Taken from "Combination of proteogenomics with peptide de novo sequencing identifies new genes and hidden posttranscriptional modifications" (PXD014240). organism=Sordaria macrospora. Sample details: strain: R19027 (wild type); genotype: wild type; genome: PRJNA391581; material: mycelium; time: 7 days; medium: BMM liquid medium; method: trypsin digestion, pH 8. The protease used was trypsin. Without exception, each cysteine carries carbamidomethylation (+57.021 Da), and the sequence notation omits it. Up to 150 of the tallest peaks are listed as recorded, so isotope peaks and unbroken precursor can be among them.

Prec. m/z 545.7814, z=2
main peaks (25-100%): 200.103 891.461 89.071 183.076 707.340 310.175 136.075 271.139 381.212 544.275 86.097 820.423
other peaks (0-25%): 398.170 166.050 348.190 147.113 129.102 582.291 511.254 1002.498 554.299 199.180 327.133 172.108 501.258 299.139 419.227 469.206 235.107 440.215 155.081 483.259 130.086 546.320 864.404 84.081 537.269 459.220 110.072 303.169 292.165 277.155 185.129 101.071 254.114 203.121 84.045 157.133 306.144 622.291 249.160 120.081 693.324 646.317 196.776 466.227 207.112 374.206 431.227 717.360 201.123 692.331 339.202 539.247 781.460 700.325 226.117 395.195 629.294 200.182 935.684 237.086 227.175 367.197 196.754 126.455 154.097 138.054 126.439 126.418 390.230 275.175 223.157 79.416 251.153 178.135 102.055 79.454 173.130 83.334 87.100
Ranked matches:
1. AQALYYAYK [99%]
Modified residues: none | Monoisotopic mass: 1089.5495 Da | Bond coverage: 6 of 8 | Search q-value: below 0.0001 | Protein match: Methyltransferase domain-containing protein (SMACR_09004, A0A8S8ZZT5) | Residues whose order the peaks leave open: A1-Q2
Peak labels: 200.10 is b2, 891.46 is y7, 183.08 is b2-NH3, 707.34 is y5, 310.18 is y2, 136.08 is immonium Y, 271.14 is b3, 381.21 is y3, 86.10 is immonium L/I, 820.42 is y6, 398.17 is YYA internal, 348.19 is ALY internal, 147.11 is y1, 129.10 is y1-H2O, 511.25 is ALYY internal, 1002.50 is y8-NH3, 327.13 is YY internal, 172.11 is a2, 299.14 is YY-CO internal, 235.11 is YA internal, 440.22 is LYY internal, 130.09 is y1-NH3, 84.08 is immonium K-NH3, 537.27 is prec-NH3²⁺, 292.17 is y2-H2O, 277.16 is LY internal, 185.13 is AL internal, 101.07 is immonium Q, 254.11 is b3-NH3, 84.05 is immonium Q-NH3, 157.13 is AL-CO internal, 249.16 is LY-CO internal, 693.32 is b6-NH3, 207.11 is YA-CO internal, 367.20 is b4-NH3, 87.10 is immonium L/I M+1